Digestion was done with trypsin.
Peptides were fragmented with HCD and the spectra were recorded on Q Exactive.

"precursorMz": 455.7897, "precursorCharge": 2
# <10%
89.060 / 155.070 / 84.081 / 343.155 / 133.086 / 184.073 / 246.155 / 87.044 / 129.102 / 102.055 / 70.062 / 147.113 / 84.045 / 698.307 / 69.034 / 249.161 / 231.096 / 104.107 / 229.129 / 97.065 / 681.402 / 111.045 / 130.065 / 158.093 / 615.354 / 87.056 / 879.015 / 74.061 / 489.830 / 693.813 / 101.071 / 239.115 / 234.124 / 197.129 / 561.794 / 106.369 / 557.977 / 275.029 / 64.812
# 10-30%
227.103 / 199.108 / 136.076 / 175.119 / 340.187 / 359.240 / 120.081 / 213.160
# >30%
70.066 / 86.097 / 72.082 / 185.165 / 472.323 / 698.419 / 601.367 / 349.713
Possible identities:
1) VLPELLAR (99%)
PTMs: none
Calculated monoisotopic mass: 909.5648 Da
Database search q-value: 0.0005
Precursor neutral mass: 909.565 Da
Assigned peaks: 175.119 (y1 +R) | 246.155 (y2 +A) | 359.240 (y3 +L) | 472.323 (y4 +L) | 601.367 (y5 +E) | 698.419 (y6 +P) | 349.713 (y6(2+)) | 213.160 (b2 +VL) | 158.093 (y1-17) | 229.129 (y2-17) | 185.165 (a2) | 199.108 (int PE-28) | 227.103 (int PE) | 340.187 (int LPE) | 70.066 (Imm-P) | 72.082 (Imm-V) | 84.045 (Imm-E-18) | 86.097 (Imm-L/I) | 102.055 (Imm-E)